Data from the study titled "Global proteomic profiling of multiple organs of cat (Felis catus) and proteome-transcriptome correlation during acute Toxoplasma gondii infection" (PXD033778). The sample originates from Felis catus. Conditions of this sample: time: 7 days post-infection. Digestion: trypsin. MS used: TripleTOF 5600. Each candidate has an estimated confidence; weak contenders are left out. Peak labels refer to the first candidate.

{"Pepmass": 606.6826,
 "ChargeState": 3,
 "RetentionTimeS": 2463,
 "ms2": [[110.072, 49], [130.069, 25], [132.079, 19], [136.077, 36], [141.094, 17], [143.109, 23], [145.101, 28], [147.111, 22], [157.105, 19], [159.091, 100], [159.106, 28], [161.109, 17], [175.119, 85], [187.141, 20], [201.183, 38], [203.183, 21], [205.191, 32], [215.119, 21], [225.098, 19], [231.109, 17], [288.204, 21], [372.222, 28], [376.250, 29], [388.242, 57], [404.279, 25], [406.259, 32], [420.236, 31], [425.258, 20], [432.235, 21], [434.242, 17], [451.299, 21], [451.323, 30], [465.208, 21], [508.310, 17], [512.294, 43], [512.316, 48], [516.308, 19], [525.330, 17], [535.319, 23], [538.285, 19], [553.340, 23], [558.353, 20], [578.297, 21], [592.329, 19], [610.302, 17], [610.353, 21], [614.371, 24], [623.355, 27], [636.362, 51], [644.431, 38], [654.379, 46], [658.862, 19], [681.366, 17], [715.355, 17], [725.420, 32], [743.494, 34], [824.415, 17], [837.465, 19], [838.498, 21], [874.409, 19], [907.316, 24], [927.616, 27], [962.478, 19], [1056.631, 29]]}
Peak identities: 175.119 y(1)+; 927.616 y(9)+; 1056.631 y(10)+; 962.478 b(6)+; 538.285 b(7)++; 658.862 b(10)++; 372.222 y(3)-NH3+; 874.409 b(5)-NH3+; 406.259 a(1)+
Assignment: [iTRAQ8plex]-EGDREAIVAALLTR, medium, 70%; or [iTRAQ8plex]-FTQQRNLISHLR with an M+1 precursor, very low, 5%
Observed mass: 1817.026 Da